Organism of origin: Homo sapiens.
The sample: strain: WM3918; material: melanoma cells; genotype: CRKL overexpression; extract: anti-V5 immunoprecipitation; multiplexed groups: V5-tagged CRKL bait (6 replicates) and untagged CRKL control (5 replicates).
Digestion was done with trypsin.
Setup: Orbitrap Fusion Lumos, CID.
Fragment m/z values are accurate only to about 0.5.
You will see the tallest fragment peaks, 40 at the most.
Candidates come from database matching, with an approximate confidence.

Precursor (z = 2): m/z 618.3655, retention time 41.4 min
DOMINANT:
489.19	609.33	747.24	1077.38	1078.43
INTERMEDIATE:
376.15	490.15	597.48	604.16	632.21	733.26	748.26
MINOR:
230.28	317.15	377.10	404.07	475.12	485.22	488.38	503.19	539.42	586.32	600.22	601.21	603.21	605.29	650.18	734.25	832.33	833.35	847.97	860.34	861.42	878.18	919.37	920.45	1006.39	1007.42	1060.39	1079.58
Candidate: [TMT6plex]-SSVEDIK[TMT6plex]
Match confidence: 99%
Competing matches: n/a
Modified residues: a TMT 6/10/11-plex tag on the N-terminus and a TMT 6/10/11-plex tag on K7
Explained intensity: 71%
Bonds covered: 6 of 6
Observed mass: 1234.716 Da
Order taken from the database: none
Peak assignments: 489.19 y2 | 604.16 y3 | 733.26 y4 | 919.37 y6 | 317.15 b1 | 404.07 b2 | 503.19 b3 | 632.21 b4 | 747.24 b5 | 860.34 b6 | 586.32 y3-H2O | 485.22 b3-H2O | 475.12 a3 | 376.15 y1 or a2 | 609.33 precursor-H2O(2+) | 490.15 y2 M+1 | 605.29 y3 M+1 | 734.25 y4 M+1 | 748.26 b5 M+1 | 861.42 b6 M+1 | 920.45 y6 M+1